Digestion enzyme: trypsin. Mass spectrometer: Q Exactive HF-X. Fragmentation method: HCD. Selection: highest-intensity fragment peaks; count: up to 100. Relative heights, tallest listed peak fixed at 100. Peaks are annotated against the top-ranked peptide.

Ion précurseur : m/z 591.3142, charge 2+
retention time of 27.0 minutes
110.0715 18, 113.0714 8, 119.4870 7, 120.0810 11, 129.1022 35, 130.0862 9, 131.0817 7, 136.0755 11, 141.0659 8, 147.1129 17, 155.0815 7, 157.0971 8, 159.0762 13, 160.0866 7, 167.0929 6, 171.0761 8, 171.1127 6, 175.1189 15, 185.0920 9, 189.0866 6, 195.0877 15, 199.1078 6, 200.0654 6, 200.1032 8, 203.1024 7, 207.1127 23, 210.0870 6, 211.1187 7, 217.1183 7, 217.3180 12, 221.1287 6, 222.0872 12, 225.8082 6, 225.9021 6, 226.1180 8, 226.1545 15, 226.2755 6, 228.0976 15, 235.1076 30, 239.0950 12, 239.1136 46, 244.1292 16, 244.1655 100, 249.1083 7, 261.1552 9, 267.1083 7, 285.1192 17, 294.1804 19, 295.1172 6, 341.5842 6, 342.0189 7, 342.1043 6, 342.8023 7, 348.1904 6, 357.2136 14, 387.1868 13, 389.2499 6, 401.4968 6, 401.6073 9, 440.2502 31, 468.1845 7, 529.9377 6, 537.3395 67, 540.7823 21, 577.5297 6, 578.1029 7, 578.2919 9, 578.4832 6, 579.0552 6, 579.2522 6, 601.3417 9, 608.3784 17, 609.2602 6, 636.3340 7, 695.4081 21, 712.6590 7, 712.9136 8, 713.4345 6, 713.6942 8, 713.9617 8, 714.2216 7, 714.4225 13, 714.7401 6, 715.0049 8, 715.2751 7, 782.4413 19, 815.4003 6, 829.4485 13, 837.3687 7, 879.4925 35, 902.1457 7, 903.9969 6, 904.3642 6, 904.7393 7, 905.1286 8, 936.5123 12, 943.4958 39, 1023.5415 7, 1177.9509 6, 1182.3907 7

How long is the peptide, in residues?
Its length is 13 residues.

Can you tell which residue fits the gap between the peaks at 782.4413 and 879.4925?
The interval measures 97.0512 and matches proline (P), residue mass 97.0528.

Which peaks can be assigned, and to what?
y1 = 147.1129, y2 = 244.1655, y5 = 537.3395, y6 = 608.3784, y7 = 695.4081, y8 = 782.4413, y9 = 879.4925, y9++ = 440.2502, y10 = 936.5123, y11 = 1023.5415, b2 = 159.0762, y1-H2O = 129.1022, y1-NH3 = 130.0862, y2-H2O = 226.1545, b2-H2O = 141.0659, b3-H2O = 228.0976, b4-H2O = 285.1192, a2 = 131.0817, int. PPV = 294.1804

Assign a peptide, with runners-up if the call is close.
{"GTSGPSSAPPVPK": "99%"}